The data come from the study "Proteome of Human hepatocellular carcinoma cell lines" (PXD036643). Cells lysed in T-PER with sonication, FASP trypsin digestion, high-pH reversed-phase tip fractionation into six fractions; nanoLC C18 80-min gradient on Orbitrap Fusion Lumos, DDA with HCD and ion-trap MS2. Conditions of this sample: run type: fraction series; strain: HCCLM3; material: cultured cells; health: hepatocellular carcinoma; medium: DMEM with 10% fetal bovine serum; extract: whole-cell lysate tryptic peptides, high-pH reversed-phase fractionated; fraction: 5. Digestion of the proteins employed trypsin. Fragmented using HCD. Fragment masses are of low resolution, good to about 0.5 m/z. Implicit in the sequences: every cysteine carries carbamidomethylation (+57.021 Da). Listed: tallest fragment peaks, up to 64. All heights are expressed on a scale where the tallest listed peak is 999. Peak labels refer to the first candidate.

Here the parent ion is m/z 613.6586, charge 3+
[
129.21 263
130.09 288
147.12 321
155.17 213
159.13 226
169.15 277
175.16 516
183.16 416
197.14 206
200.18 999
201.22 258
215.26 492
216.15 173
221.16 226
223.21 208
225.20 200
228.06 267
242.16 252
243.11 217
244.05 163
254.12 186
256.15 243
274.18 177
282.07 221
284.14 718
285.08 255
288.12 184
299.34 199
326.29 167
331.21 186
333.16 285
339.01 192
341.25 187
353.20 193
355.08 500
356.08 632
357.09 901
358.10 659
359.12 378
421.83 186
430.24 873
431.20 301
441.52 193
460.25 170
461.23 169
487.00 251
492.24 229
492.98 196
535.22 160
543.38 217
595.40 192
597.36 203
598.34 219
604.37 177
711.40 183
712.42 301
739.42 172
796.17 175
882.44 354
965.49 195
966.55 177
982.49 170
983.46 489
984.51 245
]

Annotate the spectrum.
130.09 [y1-NH3], 147.12 [y1], 159.13 [Imm-W], 200.18 [a2], 228.06 [b2], 333.16 [y2], 341.25 [b3], 353.20 [b6 2+], 430.24 [y3], 431.20 [y3 isotope], 543.38 [y4], 882.44 [y7]

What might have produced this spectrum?
NLLQVHDHNQPIPWK (very strong, 99%)

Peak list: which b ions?
b2, b3 and b6.

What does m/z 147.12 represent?
Identity of m/z 147.12: y1 - the last residue (K), charge 1+.

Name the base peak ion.
Identity of m/z 200.18: a2 - the first 2 residues (NL), charge 1+, minus CO.